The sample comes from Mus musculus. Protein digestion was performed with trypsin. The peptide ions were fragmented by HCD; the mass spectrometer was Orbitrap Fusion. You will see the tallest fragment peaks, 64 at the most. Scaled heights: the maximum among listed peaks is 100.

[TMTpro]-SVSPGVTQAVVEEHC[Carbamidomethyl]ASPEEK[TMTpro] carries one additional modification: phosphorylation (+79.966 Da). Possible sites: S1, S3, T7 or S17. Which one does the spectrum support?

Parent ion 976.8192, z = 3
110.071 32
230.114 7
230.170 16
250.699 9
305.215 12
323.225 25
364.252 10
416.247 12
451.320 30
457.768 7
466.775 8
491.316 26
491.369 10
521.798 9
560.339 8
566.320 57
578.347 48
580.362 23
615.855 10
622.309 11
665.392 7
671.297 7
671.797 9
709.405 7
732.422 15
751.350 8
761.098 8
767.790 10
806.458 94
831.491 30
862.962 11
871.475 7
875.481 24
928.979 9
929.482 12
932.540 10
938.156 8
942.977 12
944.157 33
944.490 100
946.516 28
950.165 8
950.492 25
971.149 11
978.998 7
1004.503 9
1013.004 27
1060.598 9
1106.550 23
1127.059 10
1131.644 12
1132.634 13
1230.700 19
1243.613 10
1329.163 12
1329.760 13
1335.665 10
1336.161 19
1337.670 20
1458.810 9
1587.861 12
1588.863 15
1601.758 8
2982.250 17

The modification is assigned to S17: [TMTpro]-SVSPGVTQAVVEEHC[Carbamidomethyl]AS[Phospho]PEEK[TMTpro]. Localization to S17 is in line with b10 at 1230.700, b11 at 1329.760 and b13 at 1587.861; localization to T7 is not. Fits S17, not S3: b3 at 578.347, b6 at 831.491 and b10 at 1230.700. Fits S17, not S1: b2 at 491.316, b3 at 578.347 and b6 at 831.491.

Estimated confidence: near certain
Peak labels: imm(H) = 110.07, int. TQ = 230.11, cleaved tag = 305.22, a1 = 364.25, y1 = 451.32, b2 = 491.32, b3-H2O = 560.34, b3 = 578.35, y2 = 580.36, y8-H3PO4++ = 622.31, y8++ = 671.30, y8++ M+1 = 671.80, y3 = 709.41, b5 = 732.42, y10-H3PO4++ = 751.35, y4 = 806.46, b6 = 831.49, b14++ = 862.96, y5-H3PO4 = 875.48, b7 = 932.54, b15++ = 942.98, parent-H3PO4+++ = 944.16, parent-H3PO4+++ M+1 = 944.49, y6-H3PO4 = 946.52, parent-NH3+++ = 971.15, b17-H3PO4++ = 1013.00, b8 = 1060.60, y7-H3PO4 = 1106.55, y18-H3PO4++ = 1127.06, b9 = 1131.64, b10 = 1230.70, y8-H3PO4 = 1243.61, b11 = 1329.76, b12 = 1458.81, b13 = 1587.86, b13 M+1 = 1588.86